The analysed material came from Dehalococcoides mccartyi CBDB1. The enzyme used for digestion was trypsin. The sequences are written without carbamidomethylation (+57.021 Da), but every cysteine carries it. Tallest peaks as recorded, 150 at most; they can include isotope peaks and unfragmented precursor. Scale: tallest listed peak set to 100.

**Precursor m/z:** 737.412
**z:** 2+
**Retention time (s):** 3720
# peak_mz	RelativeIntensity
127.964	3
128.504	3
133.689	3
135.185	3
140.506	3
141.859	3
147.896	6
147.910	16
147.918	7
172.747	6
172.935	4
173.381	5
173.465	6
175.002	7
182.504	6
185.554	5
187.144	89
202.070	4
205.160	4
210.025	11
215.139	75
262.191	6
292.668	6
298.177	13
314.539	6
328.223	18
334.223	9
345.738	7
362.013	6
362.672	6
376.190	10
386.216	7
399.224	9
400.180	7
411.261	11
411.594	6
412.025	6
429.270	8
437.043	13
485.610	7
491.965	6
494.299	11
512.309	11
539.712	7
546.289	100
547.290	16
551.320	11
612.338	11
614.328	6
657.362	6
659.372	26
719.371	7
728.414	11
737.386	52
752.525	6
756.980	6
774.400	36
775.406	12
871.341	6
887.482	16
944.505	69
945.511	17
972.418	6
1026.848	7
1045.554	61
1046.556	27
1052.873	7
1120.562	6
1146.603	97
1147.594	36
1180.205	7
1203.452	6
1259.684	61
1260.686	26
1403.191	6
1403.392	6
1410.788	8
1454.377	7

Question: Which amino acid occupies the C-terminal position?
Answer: Lysine, written K.

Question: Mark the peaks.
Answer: 546.29 = y5, 659.37 = y6 +I, 774.40 = y7 +D, 887.48 = y8 +I, 944.51 = y9 +G, 1045.55 = y10 +T, 1146.60 = y11 +T, 1259.68 = y12 +I, 215.14 = b2 +TI, 328.22 = b3 +I, 429.27 = b4 +T, 411.26 = b4-H2O, 512.31 = b5-H2O, 187.14 = a2, 728.41 = parent-H2O^2, 298.18 = int(IPS), 399.22 = int(GIDI), 400.18 = int(PSSQ), 547.29 = y5 iso1, 775.41 = y7 iso1, 945.51 = y9 iso1, 1046.56 = y10 iso1, 1260.69 = y12 iso1

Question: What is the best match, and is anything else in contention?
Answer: TIITTGIDIPSSQK
Estimated confidence: almost certain, 99%

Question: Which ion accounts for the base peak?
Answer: That's y5 at m/z 546.289, in other words the last 5 residues (PSSQK), charge 1+.